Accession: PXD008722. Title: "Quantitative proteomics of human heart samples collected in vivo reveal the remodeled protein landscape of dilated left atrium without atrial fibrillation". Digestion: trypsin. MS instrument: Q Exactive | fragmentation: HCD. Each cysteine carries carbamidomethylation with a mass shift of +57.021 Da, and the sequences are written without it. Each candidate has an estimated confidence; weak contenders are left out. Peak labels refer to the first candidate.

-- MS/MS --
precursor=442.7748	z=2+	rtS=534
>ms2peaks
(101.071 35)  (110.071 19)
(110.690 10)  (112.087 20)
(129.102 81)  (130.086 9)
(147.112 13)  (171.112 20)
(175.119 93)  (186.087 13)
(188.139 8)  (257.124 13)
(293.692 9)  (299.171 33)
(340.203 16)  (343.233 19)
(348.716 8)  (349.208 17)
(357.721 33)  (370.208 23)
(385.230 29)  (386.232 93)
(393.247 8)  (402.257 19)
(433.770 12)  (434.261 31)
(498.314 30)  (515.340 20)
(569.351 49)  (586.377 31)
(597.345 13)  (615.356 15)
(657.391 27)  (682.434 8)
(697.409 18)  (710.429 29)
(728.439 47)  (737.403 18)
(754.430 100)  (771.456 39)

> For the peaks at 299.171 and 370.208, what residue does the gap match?
They sit 71.037 apart, and that matches alanine (A) (residue mass 71.037).

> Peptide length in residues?
It has 8 residues.

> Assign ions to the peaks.
101.071: Q immonium
112.087: R-NH3 immonium
171.112: b2
175.119: y1
186.087: GQ internal
257.124: GQA internal
293.692: y5²⁺
299.171: b3
349.208: y6-NH3²⁺
357.721: y6²⁺
370.208: b4
385.230: y3-NH3
386.232: y7²⁺
402.257: y3
433.770: precursor-H2O²⁺
434.261: precursor-NH3²⁺
498.314: y4-NH3
515.340: y4
569.351: y5-NH3
586.377: y5
682.434: a7
697.409: y6-NH3
710.429: b7
754.430: y7-NH3
771.456: y7

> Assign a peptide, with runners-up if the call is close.
IGQAIARR - good, 95%; alternatively LGQAIARR - speculative, 5%
Leucine and isoleucine cannot be told apart here.

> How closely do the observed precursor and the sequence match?
The computed m/z is 442.7749; the error is therefore -0.2 ppm.